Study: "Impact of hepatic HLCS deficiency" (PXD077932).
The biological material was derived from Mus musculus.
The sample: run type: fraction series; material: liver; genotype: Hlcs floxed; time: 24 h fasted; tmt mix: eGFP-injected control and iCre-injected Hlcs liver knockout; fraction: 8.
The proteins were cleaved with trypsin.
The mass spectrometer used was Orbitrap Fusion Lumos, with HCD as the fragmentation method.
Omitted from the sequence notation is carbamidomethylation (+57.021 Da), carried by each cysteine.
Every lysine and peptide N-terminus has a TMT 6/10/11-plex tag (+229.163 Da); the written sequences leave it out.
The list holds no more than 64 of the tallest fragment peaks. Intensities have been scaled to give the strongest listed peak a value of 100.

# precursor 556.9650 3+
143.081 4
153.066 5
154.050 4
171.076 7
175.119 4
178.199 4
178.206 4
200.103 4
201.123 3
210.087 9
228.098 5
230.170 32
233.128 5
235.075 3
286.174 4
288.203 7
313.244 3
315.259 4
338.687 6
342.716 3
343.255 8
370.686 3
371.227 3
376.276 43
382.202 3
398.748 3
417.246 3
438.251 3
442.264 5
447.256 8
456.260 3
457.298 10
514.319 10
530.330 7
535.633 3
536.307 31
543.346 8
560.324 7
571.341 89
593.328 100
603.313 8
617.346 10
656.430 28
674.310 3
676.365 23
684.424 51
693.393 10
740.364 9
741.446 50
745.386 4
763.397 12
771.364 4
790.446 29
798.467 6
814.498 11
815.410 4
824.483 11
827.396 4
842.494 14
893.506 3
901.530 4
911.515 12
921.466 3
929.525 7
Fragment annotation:
230.170	tag ion
235.075	int SM(ox)
315.259	a1
338.687	y4-CH4SO^2+
343.255	b1
370.686	y4^2+
376.276	y1
457.298	b2
514.319	b3
535.633	prec-CH4SO^3+
536.307	y2
543.346	a4
571.341	b4
593.328	y3
656.430	a5
676.365	y4-CH4SO
684.424	b5
740.364	y4
741.446	b6
763.397	y5-CH4SO
814.498	a7
824.483	b7-H2O
827.396	y5
842.494	b7
901.530	a8
911.515	b8-H2O
921.466	y7-CH4SO
929.525	b8
Top hit: LNGGLGTSM(ox)GCK (prob. 99%)
Modified residues: oxidation on M9
Chemical formula: C63[13C]8H123N17[15N]2O22S2
Precursor error: -0.5 ppm
Bonds covered: 11 of 11
Protein match: UTP--glucose-1-phosphate uridylyltransferase (Ugp2, Q91ZJ5)
Location: 113-124
Taxon: Mus musculus
Measured neutral mass: 1667.873 Da
Residues whose order the peaks leave open: none